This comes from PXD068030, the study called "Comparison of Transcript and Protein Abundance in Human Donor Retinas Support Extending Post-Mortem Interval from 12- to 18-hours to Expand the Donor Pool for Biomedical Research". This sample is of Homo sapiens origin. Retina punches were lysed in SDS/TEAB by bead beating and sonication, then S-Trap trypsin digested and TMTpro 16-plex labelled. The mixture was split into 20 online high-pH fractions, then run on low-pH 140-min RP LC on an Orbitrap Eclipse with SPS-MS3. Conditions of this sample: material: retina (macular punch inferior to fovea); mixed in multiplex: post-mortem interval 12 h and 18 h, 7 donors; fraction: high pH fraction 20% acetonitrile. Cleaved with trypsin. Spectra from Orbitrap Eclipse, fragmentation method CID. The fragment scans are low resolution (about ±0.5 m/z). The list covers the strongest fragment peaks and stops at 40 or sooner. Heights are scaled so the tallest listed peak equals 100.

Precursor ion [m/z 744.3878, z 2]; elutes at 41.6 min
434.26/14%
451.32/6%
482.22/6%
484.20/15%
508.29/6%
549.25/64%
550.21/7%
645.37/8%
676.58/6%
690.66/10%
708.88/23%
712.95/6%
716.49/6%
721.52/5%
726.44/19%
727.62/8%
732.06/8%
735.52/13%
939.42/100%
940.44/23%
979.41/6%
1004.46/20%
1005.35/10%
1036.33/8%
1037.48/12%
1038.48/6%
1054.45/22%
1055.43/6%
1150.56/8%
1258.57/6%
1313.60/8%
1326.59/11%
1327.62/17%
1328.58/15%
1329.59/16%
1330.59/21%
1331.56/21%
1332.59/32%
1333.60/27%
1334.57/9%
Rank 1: [+304.2071]-EN[+0.9840]GGSSSILYR
Confidence: 0.99
PTMs: a TMTpro tag on the N-terminus and deamidation on N2
Elemental formula: C57[13C]7H103N15[15N]2O23
Error: +1.5 ppm
Intensity explained: 47%
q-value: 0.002
Source protein: Beta-2-syntrophin (SNTB2, Q13425)
Position in protein: 472-482
Organism: Homo sapiens
Stretches of unproven order: G3-I8
Annotation: y9 = 939.42, b2 = 549.25, y9 isotope = 940.44, y10 = 1054.45, b1 = 434.26, parent-H2O++ = 735.52, b8 = 1037.48, b10 = 1313.60, b4-H2O = 645.37, b9 = 1150.56, b2 isotope = 550.21, y10 isotope = 1055.43, b8 isotope = 1038.48, y3 = 451.32